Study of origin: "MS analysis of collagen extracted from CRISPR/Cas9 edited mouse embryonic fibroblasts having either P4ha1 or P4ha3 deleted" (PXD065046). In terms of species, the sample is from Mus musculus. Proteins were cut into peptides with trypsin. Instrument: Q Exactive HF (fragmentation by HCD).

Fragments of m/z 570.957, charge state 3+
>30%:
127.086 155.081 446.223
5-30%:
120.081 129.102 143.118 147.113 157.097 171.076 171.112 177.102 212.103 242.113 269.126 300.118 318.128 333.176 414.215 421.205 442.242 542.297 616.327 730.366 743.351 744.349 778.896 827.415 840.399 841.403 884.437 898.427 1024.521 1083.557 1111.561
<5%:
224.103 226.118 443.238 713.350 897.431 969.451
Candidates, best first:
- GPSGFRGPAGPNGIP[Oxidation]GEK, probability 90%
PTMs: oxidation on P15
Formula: C74H115N23O24
Matched intensity: 74%
Backbone bonds with an ion: 9 of 17
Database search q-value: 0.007
From protein: Collagen alpha-1(III) chain (Col3a1, P08121)
Residues whose order the peaks leave open: G1-P2, G4-A9, G13-I14, G16-E17
Interpreted peaks:
* 120.081 = imm. F
* 127.086 = a2
* 129.102 = y1-18
* 143.118 = internal-GI-28
* 147.113 = y1
* 155.081 = b2
* 171.076 = internal-P[Oxidation]G
* 171.112 = internal-GI
* 212.103 = internal-PN
* 224.103 = b3-18
* 226.118 = internal-GPA
* 242.113 = b3
* 269.126 = internal-GPN
* 300.118 = internal-P[Oxidation]GE
* 333.176 = y3
* 414.215 = b9^2
* 446.223 = y4
* 616.327 = y6
* 713.350 = y7-17
* 730.366 = y7
* 778.896 = y16^2
* 827.415 = b9
* 884.437 = b10